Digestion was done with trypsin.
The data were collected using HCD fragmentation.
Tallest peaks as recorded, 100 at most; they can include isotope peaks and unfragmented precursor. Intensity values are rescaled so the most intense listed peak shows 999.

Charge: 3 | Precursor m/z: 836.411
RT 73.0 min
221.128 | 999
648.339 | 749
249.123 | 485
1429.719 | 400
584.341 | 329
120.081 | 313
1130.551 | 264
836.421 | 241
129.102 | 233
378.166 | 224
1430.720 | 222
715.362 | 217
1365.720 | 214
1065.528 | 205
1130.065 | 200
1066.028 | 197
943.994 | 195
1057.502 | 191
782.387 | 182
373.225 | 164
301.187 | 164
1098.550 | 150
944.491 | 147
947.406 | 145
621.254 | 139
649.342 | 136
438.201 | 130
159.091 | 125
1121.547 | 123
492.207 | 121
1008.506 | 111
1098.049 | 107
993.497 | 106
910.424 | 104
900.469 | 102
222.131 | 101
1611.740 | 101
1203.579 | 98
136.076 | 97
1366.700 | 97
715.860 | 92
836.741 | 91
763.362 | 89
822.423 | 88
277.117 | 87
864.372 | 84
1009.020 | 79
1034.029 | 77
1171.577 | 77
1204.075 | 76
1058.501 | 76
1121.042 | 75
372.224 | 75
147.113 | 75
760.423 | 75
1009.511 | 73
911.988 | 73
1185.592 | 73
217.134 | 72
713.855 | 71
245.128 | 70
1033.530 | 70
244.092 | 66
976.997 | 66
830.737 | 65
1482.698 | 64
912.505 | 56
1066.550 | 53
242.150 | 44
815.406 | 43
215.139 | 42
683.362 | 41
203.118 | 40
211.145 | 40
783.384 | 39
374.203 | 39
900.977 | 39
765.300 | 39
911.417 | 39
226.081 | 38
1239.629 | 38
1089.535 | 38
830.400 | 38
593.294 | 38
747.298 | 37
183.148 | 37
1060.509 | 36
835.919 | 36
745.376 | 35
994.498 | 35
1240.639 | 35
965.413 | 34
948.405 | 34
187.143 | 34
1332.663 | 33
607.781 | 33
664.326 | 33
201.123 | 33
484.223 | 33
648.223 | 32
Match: no reliable match
Observed mass: 2506.211 Da